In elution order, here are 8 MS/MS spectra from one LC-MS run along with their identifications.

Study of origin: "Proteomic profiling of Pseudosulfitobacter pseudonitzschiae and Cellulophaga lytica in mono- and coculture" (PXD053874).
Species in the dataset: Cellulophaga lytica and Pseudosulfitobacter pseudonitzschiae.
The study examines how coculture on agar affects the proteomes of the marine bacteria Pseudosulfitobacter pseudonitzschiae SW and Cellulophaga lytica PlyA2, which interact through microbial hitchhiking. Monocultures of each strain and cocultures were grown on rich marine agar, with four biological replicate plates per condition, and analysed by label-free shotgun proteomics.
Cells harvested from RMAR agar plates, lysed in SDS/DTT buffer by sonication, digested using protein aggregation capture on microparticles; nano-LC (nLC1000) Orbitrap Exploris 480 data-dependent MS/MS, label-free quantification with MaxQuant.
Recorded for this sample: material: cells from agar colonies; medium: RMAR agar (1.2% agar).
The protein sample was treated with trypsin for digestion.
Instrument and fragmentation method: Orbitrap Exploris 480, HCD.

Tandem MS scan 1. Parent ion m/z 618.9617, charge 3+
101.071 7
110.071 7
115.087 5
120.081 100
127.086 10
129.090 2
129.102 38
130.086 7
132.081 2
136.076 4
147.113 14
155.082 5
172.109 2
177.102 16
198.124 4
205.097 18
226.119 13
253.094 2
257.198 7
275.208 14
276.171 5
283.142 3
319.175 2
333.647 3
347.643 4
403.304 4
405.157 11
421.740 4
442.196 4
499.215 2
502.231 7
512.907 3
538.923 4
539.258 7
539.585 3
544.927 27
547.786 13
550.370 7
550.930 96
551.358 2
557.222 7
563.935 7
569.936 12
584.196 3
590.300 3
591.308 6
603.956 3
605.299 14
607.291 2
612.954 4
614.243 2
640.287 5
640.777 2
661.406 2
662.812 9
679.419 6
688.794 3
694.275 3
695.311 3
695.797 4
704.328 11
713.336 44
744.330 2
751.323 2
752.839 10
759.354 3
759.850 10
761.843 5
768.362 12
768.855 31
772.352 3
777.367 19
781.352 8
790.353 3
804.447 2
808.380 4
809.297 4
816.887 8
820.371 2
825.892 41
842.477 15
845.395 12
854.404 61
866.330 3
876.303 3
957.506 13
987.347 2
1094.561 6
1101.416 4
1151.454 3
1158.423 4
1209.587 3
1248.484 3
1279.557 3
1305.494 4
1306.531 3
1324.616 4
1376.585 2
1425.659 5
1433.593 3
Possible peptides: {"FGPQTDDHDYEFKKK": "high"}
Elemental formula: C84H119N21O27
Monoisotopic mass: 1853.8584 Da
Bond coverage: 14 of 14
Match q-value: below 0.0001
Observed mass: 1853.863 Da
Residues the ladder does not order: none
Fragment annotation: [(101.071, "immonium Q"), (110.071, "immonium H"), (120.081, "immonium F"), (127.086, "internal GP-28"), (129.102, "y1-18"), (130.086, "y1-17"), (136.076, "immonium Y"), (147.113, "y1"), (155.082, "internal GP"), (177.102, "a2"), (198.124, "internal PQ-28"), (205.097, "b2"), (226.119, "internal PQ"), (253.094, "internal DH"), (257.198, "y2-18"), (275.208, "y2"), (276.171, "internal FK"), (283.142, "internal GPQ"), (403.304, "y3"), (421.740, "y6^2"), (442.196, "internal PQTD"), (547.786, "y8^2"), (550.370, "y4"), (550.930, "y13^3"), (557.222, "internal PQTDD"), (569.936, "y14^3"), (605.299, "y9^2"), (612.954, "precursor-18^3"), (661.406, "y5-18"), (662.812, "y10^2"), (679.419, "y5"), (694.275, "internal PQTDDH"), (704.328, "y11-18^2"), (713.336, "y11^2"), (768.362, "y12-18^2"), (768.855, "y12-17^2"), (777.367, "y12^2"), (816.887, "y13-18^2"), (825.892, "y13^2"), (842.477, "y6"), (845.395, "y14-18^2"), (854.404, "y14^2"), (957.506, "y7"), (1094.561, "y8"), (1209.587, "y9"), (1305.494, "b11"), (1324.616, "y10"), (1425.659, "y11")]

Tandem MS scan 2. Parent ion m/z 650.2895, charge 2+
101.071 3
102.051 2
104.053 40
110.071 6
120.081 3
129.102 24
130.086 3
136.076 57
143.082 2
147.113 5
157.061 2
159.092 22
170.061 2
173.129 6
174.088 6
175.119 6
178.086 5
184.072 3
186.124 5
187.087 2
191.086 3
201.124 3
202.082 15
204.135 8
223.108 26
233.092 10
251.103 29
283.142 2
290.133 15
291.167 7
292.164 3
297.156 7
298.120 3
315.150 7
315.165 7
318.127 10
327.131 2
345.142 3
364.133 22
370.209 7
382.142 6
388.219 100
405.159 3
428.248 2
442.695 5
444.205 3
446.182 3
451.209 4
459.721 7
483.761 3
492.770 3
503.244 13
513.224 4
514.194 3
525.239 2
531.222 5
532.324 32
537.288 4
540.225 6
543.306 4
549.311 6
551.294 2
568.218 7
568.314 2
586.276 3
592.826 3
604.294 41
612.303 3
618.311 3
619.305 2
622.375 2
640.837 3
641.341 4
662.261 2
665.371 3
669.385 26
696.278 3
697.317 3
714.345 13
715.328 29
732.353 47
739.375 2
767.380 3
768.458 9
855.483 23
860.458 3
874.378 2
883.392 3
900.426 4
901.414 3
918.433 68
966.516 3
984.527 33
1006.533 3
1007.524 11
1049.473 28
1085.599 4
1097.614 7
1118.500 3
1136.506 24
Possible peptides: {"YSMWQTDPSGK": "high"}
Elemental formula: C57H82N14O19S
Monoisotopic mass: 1298.5601 Da
Bond coverage: 10 of 10
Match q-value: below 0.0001
Observed mass: 1298.564 Da
Residues the ladder does not order: none
Fragment annotation: [(101.071, "immonium Q"), (104.053, "immonium M"), (129.102, "y1-18"), (130.086, "y1-17"), (136.076, "immonium Y"), (147.113, "y1"), (159.092, "immonium W"), (186.124, "y2-18"), (204.135, "y2"), (223.108, "a2"), (233.092, "b2-18"), (251.103, "b2"), (290.133, "internal MW-28"), (291.167, "y3"), (318.127, "internal MW"), (327.131, "internal QTD-18"), (345.142, "internal QTD"), (364.133, "b3-18"), (370.209, "y4-18"), (382.142, "b3"), (388.219, "y4"), (405.159, "internal SMW"), (446.182, "internal MWQ"), (451.209, "y8-17^2"), (459.721, "y8^2"), (503.244, "y5"), (525.239, "y9^2"), (531.222, "internal WQTD"), (540.225, "a4"), (568.218, "b4"), (586.276, "y6-18"), (604.294, "y6"), (696.278, "b5"), (714.345, "y7-18"), (715.328, "y7-17"), (732.353, "y7"), (900.426, "y8-18"), (901.414, "y8-17"), (918.433, "y8"), (1049.473, "y9"), (1118.500, "y10-18"), (1136.506, "y10")]
Apparently also in the isolation window: NSIESVHPFLR (2+, m/z 649.85): y1 175.119, b2 202.082, b3 315.165, y4 532.324, y5 669.385, y7 855.483, y8 984.527, y9 1097.614

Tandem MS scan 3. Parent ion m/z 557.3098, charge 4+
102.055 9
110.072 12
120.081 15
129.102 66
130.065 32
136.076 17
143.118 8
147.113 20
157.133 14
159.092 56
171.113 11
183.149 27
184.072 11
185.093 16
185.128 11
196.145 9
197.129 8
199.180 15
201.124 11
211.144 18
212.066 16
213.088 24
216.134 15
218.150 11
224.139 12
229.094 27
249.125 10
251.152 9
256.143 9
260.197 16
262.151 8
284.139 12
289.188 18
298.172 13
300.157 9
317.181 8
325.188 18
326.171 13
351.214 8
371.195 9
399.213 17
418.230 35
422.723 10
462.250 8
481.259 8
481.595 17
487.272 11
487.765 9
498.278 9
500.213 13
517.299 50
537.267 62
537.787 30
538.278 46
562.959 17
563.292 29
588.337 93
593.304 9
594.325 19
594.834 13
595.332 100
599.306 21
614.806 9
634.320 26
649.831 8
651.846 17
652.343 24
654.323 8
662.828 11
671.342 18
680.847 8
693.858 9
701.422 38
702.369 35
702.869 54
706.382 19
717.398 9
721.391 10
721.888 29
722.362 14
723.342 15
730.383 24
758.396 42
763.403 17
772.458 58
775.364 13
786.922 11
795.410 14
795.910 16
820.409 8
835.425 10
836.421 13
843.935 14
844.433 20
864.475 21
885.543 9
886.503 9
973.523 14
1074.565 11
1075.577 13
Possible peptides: {"NNTTSKEPNKNLLALAVEAAK": "high"}
Elemental formula: C95H164N28O33
Monoisotopic mass: 2225.2016 Da
Bond coverage: 12 of 20
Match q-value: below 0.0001
Observed mass: 2225.210 Da
Residues the ladder does not order: T3-E7, P8-N11
Fragment annotation: [(102.055, "immonium E"), (129.102, "y1-18"), (147.113, "y1"), (201.124, "y2-17"), (212.066, "b2-17"), (218.150, "y2"), (229.094, "b2"), (289.188, "y3"), (300.157, "internal AVE"), (317.181, "internal TSK"), (351.214, "y7^2"), (371.195, "internal AVEA"), (418.230, "y4"), (500.213, "b5-18"), (517.299, "y5"), (588.337, "y6"), (614.806, "b11^2"), (662.828, "b12-17^2"), (671.342, "b12^2"), (701.422, "y7"), (763.403, "b14^2"), (772.458, "y8"), (775.364, "b7"), (885.543, "y9")]

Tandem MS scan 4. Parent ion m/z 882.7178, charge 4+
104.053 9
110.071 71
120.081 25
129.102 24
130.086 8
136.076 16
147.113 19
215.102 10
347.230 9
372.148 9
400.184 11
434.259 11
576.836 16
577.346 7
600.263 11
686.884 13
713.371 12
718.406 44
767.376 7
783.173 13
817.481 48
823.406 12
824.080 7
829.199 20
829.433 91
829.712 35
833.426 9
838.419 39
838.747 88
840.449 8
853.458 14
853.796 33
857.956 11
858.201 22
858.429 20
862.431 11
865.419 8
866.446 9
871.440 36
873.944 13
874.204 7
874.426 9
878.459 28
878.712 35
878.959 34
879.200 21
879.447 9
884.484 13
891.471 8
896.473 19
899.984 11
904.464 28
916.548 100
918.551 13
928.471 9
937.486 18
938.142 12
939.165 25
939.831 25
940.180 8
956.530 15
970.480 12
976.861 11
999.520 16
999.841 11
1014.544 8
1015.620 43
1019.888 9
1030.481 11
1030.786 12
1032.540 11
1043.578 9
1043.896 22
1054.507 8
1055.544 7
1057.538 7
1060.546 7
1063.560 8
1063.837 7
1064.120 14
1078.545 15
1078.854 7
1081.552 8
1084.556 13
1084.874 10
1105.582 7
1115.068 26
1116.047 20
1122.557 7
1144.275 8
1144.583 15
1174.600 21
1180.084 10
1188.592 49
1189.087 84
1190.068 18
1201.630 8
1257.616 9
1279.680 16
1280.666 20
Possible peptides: {"VDGQAEIKEPIGMYGGRLEANFHVVVGQVSSIK": "high"}
Elemental formula: C156H251N43O48S
Monoisotopic mass: 3526.8242 Da
Bond coverage: 18 of 32
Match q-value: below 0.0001
Observed mass: 3526.842 Da
Residues the ladder does not order: V1-D2, G3-Q4, P10-I11, G12-G16, R17-N21, G27-V29, S31-I32
Fragment annotation: [(104.053, "immonium M"), (110.071, "immonium H"), (120.081, "immonium F"), (129.102, "y1-18"), (130.086, "y1-17"), (136.076, "immonium Y"), (147.113, "y1"), (215.102, "b2"), (347.230, "y3"), (400.184, "b4"), (434.259, "y4"), (576.836, "y11^2"), (600.263, "b6"), (718.406, "y7"), (817.481, "y8"), (823.406, "b16^2"), (838.419, "b23^3"), (838.747, "b23^3+i"), (853.458, "y24^3"), (853.796, "y24^3+i"), (871.440, "b24^3"), (878.459, "precursor-17^4"), (878.712, "precursor-17^4+i"), (878.959, "precursor-17^4+2i"), (896.473, "y25^3"), (904.464, "b25^3"), (916.548, "y9"), (937.486, "b26^3"), (939.165, "y26^3"), (970.480, "b9"), (976.861, "y27^3"), (1015.620, "y10"), (1019.888, "y28^3"), (1115.068, "b21^2"), (1174.600, "y22^2"), (1180.084, "b22-17^2"), (1188.592, "b22^2"), (1189.087, "b22^2+i"), (1279.680, "y24^2")]

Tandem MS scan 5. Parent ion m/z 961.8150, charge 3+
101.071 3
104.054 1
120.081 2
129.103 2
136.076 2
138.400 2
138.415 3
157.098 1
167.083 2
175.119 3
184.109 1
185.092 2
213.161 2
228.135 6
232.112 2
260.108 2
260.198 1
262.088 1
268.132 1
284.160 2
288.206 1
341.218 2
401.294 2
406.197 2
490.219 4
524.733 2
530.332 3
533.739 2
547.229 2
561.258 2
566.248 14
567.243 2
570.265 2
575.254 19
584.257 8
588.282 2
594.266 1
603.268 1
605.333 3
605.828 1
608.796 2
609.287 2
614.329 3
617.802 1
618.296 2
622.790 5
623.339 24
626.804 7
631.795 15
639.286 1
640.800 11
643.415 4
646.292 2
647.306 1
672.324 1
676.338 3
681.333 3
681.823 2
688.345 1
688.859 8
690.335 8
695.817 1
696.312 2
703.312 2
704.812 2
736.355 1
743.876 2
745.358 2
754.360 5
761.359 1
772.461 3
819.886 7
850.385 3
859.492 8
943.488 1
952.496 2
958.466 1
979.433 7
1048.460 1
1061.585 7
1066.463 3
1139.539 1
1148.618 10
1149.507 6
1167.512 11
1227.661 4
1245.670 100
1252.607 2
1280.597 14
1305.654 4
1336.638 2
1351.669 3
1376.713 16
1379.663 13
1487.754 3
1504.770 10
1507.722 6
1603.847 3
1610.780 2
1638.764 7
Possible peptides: {"SC[+71.0371]ERVGFESTLVQMPSTTSEIELLR": "fairly high"}
Observed mass: 2882.423 Da
Fragment annotation: [(101.071, "immonium Q"), (104.054, "immonium M"), (120.081, "immonium F"), (129.103, "internal VG-28"), (157.098, "internal VG"), (167.083, "internal PS-18"), (175.119, "y1"), (185.092, "internal PS"), (213.161, "internal LV"), (228.135, "internal VQ"), (232.112, "internal QM-28"), (260.108, "internal QM"), (262.088, "b2"), (288.206, "y2"), (341.218, "internal LVQ"), (490.219, "b8^2"), (524.733, "b9-18^2"), (530.332, "y4"), (533.739, "b9^2"), (547.229, "b4"), (575.254, "b10-18^2"), (584.257, "b10^2"), (614.329, "y11-18^2"), (623.339, "y11^2"), (631.795, "b11-18^2"), (640.800, "b11^2"), (643.415, "y5"), (681.333, "b12-18^2"), (681.823, "b12-17^2"), (688.859, "y12^2"), (690.335, "b12^2"), (745.358, "b13-18^2"), (754.360, "b13^2"), (772.461, "y6"), (819.886, "b14^2"), (850.385, "b7"), (859.492, "y7"), (979.433, "b8"), (1048.460, "b9-18"), (1061.585, "y9"), (1066.463, "b9"), (1148.618, "y10"), (1149.507, "b10-18"), (1167.512, "b10"), (1227.661, "y11-18"), (1245.670, "y11"), (1252.607, "a11"), (1280.597, "b11"), (1351.669, "a12"), (1376.713, "y12"), (1379.663, "b12"), (1487.754, "y13-17"), (1504.770, "y13"), (1507.722, "b13"), (1603.847, "y14"), (1610.780, "a14"), (1638.764, "b14")]

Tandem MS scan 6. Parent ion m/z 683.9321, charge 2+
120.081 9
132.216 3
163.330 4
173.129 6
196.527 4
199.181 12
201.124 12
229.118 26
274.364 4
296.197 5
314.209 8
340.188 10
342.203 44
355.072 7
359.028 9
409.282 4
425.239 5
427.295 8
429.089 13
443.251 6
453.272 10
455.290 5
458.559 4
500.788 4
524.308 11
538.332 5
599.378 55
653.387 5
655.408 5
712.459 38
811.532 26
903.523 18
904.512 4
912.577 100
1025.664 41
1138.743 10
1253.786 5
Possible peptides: {"IDIITVLPELLK": "high"}
Elemental formula: C65H115N13O18
Monoisotopic mass: 1365.8483 Da
Bond coverage: 7 of 11
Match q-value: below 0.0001
Observed mass: 1365.850 Da
Residues the ladder does not order: P8-K12
Fragment annotation: [(201.124, "a2"), (229.118, "b2"), (314.209, "a3"), (340.188, "internal LPE"), (342.203, "b3"), (427.295, "a4"), (443.251, "internal DIIT"), (453.272, "internal LPEL"), (455.290, "b4"), (538.332, "b5-18"), (599.378, "y5"), (655.408, "b6"), (712.459, "y6"), (811.532, "y7"), (912.577, "y8"), (1025.664, "y9"), (1138.743, "y10"), (1253.786, "y11")]

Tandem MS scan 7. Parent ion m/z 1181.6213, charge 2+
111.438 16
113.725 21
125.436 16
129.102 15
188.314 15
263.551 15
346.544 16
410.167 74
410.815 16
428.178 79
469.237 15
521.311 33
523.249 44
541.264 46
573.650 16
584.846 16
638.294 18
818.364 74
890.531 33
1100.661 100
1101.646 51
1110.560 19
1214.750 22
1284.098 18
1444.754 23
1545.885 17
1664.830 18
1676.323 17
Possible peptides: {"[-17.0265]-QTNTINYTTELPLAQGIKFNL": "fairly high"}
Elemental formula: C107H168N26O34
Monoisotopic mass: 2361.2216 Da
Bond coverage: 5 of 20
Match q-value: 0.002
Observed mass: 2361.228 Da
Residues the ladder does not order: Q1-T4, N6-Y7, T8-L11, P12-I17, K18-L21
Fragment annotation: [(410.167, "b4-18"), (428.178, "b4"), (521.311, "y4"), (523.249, "b5-18"), (541.264, "b5"), (818.364, "b7"), (1100.661, "y10")]

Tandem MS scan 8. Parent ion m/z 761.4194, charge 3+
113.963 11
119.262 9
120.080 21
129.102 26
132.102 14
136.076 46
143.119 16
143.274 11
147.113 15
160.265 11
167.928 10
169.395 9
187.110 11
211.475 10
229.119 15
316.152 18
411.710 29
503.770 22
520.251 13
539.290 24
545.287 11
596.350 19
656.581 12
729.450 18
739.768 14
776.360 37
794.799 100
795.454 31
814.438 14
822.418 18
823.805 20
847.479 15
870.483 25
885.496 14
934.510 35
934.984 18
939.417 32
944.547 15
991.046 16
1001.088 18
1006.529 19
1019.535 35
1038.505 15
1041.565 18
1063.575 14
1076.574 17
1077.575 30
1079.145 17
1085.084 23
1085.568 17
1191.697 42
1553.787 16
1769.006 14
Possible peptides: {"KEHLDQAIAAFTEVGKELGII": "fairly high"}
Elemental formula: C103H168N26O32
Monoisotopic mass: 2281.2318 Da
Bond coverage: 6 of 20
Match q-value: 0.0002
Observed mass: 2281.236 Da
Residues the ladder does not order: K1-A7, I8-A9, F11-V14, G15-G19
Fragment annotation: [(120.080, "immonium F"), (132.102, "y1"), (411.710, "b7^2"), (503.770, "b9^2"), (539.290, "b10^2"), (729.450, "y7"), (822.418, "b7"), (1006.529, "b9"), (1019.535, "b19^2"), (1077.575, "b10"), (1553.787, "b14")]